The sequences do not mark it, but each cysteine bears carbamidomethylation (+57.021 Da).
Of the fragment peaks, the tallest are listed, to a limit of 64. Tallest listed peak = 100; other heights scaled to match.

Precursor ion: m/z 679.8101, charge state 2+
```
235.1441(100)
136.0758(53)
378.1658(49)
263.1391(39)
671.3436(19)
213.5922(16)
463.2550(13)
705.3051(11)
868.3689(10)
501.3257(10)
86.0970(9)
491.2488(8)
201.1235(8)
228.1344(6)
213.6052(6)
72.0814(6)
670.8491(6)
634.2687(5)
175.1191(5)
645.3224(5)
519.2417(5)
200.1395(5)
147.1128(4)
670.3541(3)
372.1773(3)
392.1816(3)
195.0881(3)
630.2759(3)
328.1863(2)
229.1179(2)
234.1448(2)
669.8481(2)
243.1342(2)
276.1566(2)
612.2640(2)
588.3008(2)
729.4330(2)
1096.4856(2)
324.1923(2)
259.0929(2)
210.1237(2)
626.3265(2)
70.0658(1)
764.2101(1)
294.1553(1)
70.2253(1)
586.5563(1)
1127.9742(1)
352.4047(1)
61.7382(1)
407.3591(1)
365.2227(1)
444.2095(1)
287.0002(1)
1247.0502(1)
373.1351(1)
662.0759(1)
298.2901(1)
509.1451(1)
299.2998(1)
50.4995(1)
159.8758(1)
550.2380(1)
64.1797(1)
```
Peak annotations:
  147.11 y1 +K
  276.16 y2 +E
  519.24 y4 +NE
  634.27 y5 +D
  705.31 y6 +A
  868.37 y7 +Y
  1096.49 y9 +DI
  263.14 b2 +YV
  378.17 b3 +D
  491.25 b4 +I
  235.14 a2
  463.26 a4
  201.12 int. DI-CO
  229.12 int. DI
  259.09 int. EE
  328.19 int. VDI
  373.14 int. NEE
  392.18 int. DIY
  72.08 Imm-V
  86.10 Imm-L/I
  136.08 Imm-Y
First choice: YVDIYADNEEK - very strong, 99%
Modifications: none | Error: +1.4 ppm | Share of listed intensity explained: 71% | Bond coverage: 8 of 10 | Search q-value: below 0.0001 | From protein: Cytochrome c peroxidase, mitochondrial (CCP1, Q6URB0) | Residues: 334-344 | Neutral mass: 1357.606 Da

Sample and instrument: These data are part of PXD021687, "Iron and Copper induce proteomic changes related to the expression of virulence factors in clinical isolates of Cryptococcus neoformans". The sample derives from Cryptococcus neoformans VNI. The sample: strain: clinical isolate 2807 (VNI); material: cytoplasmic protein extract of yeast cells; medium: minimal medium. Digestion of the proteins employed trypsin. MS used: Q Exactive HF.